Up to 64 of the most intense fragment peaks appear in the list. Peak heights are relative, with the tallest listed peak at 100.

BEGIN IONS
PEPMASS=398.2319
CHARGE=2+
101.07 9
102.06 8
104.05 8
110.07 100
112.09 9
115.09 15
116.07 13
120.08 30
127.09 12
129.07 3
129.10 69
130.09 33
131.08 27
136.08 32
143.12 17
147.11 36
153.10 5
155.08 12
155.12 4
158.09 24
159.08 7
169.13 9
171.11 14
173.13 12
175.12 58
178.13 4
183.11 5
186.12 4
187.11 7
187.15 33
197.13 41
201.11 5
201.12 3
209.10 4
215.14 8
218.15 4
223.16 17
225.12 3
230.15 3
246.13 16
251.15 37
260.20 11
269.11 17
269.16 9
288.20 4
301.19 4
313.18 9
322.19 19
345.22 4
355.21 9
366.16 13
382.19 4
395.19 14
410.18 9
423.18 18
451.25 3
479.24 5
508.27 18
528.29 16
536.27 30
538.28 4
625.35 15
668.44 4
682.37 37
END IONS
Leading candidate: IGPMHLK, 0.95
Mods: none | Formula: C36H62N10O8S | Precursor mass error: +2.5 ppm | Matched intensity: 44% | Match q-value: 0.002 | Taxon: Neurospora crassa | Order not fixed by the main ion series: M4-H5
Assignments: 104.05 [immonium M] | 110.07 [immonium H] | 129.10 [y1-H2O] | 130.09 [y1-NH3] | 143.12 [a2] | 147.11 [y1] | 153.10 [b2-H2O] | 171.11 [b2] | 260.20 [y2] | 313.18 [y5^2] | 366.16 [int. PMH] | 382.19 [int. MHL] | 423.18 [int. GPMH] | 479.24 [int. PMHL] | 508.27 [a5] | 528.29 [y4] | 536.27 [b5] | 625.35 [y5] | 682.37 [y6]

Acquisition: The material is from Neurospora crassa. Recorded for this sample: strain: FGSC 2489; genotype: wild type; medium: Vogel's salts, pre-grown on 2% sucrose; treatment: D-galacturonic acid + L-rhamnose; dose: 1 mM each; time: 2 minute. Cleaved with trypsin. The experiment used Q Exactive as its mass spectrometer.